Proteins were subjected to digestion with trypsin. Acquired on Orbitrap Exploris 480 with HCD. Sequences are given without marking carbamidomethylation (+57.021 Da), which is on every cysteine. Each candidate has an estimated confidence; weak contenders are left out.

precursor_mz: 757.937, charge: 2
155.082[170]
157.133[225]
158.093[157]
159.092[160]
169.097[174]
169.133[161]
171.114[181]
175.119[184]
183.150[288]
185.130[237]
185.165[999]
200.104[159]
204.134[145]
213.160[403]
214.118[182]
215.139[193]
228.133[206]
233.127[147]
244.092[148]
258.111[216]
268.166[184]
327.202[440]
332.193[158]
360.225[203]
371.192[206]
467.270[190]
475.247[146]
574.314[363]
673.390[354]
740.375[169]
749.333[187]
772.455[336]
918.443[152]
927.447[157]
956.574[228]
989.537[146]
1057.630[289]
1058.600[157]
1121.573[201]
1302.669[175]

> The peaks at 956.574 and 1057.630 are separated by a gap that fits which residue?
The distance between the peaks is 101.056, which fits the residue mass of threonine (T), 101.048.

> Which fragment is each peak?
360.23 = y4, 475.25 = y5 +D, 574.31 = y6 +V, 673.39 = y7 +V, 772.46 = y8 +V, 956.57 = y10 +AL, 1057.63 = y11 +T, 213.16 = b2 +IV, 327.20 = b3 +N, 185.17 = a2, 157.13 = internal AL-CO, 185.13 = internal AL, 214.12 = internal VN, 258.11 = internal DAA

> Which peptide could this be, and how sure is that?
IVNMTALVVVDAAAK (confident)

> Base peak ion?
At m/z 185.165: a2, corresponding to the first 2 residues (IV), charge 1+, minus CO.

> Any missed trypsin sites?
Zero.